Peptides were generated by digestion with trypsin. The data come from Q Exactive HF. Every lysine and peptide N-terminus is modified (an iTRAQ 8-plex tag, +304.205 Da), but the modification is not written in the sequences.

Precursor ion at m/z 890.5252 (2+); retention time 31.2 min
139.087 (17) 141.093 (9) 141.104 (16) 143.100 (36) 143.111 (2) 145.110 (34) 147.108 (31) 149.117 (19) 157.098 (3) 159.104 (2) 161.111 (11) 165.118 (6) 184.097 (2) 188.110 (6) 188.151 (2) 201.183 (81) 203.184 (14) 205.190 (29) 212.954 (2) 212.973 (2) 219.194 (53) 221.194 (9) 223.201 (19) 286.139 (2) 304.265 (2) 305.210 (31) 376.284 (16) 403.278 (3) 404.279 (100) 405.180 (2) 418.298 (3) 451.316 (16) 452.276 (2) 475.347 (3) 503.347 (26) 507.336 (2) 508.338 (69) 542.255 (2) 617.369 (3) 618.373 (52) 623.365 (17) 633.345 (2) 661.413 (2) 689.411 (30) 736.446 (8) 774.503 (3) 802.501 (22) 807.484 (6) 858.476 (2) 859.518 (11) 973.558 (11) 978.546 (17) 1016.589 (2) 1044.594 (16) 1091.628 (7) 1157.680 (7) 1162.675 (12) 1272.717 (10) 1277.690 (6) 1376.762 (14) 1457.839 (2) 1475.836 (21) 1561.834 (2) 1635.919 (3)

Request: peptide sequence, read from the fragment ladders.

With m/z 890.5252 and charge 2+, the precursor has a neutral mass of 1779.036 Da.

y-ion series, C-terminus onward, starting at 19.018 (water plus a proton):
y1 451.316: +432.298 = K(+304.21)
y2 508.338: +57.022 = G
y3 623.365: +115.027 = D
y4 736.446: +113.081 = L/I
y5 807.484: +71.038 = A
y7 978.546: +171.062 = possibly G + N
y8 1091.628: +113.082 = L/I
y9 1162.675: +71.047 = A
y10 1277.690: +115.015 = D
y11 1376.762: +99.072 = V
Step from the final y ion to the whole peptide (MH+): 403.28 = V with the terminal +304.21

Reading from the N-terminal end, the b series starts at a proton (1.007):
b1 404.279: +403.272 = V with the terminal +304.21
b2 503.347: +99.068 = V
b3 618.373: +115.026 = D
b4 689.411: +71.038 = A
b5 802.501: +113.090 = L/I
b6 859.518: +57.017 = G
b7 973.558: +114.040 = N
b8 1044.594: +71.036 = A
b9 1157.680: +113.086 = L/I
b10 1272.717: +115.037 = D
Interval from the last b ion to the full peptide (MH+ less H2O): 489.32 = possibly G + K(+304.21)

The peptide in the match is VVDALGNAIDGK, at 1779.035 Da by calculation. The steps do not tell L from I, so the letters chosen there are not shown by the ladders.

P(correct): 99%
Assigned peaks:
ion	m/z
int. VDA	286.139
whole tag	305.210
a1	376.284
b1	404.279
y1	451.316
a2	475.347
b2	503.347
y2	508.338
b3	618.373
y3	623.365
a4	661.413
b4	689.411
y4	736.446
a5	774.503
b5	802.501
y5	807.484
b6	859.518
b7	973.558
y7	978.546
b8	1044.594
y8	1091.628
b9	1157.680
y9	1162.675
b10	1272.717
y10	1277.690
y11	1376.762